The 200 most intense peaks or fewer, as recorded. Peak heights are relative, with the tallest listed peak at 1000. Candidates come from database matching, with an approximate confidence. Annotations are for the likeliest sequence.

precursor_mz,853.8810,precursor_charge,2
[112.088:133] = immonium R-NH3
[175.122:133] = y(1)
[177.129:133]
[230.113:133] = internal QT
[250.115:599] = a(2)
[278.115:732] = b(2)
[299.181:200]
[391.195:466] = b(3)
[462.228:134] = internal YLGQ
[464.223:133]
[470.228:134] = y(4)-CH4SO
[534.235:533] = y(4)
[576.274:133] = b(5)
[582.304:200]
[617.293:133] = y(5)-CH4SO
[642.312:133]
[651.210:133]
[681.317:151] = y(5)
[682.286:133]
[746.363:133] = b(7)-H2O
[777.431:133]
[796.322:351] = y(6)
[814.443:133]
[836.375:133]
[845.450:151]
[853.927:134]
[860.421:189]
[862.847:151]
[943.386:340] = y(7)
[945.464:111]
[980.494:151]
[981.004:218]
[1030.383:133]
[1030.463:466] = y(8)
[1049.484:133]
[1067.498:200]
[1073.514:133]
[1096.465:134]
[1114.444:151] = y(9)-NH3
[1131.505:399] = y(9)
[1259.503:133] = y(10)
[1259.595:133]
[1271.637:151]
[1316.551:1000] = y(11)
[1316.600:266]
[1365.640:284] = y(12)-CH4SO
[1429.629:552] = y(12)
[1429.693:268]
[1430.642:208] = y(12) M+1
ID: NYLGQTSFDFPM[Oxidation]DR - 99%
Elemental formula: C75H107N19O25S
Mass error: +4.0 ppm
Cleavages seen: 10 of 13
Order not fixed by the main ion series: N1-Y2, P11-D13

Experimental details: Species of origin: Opisthorchis viverrini. Conditions of this sample: material: 120k extracellular vesicles from adult worm excretory/secretory products; medium: RPMI 1640 with 1% glucose; extract: intravesicular cargo proteins (sonication release); fraction: gel slice 3. Enzymatic digestion was performed using trypsin. The mass spectrometer used for acquisition was TripleTOF 6600.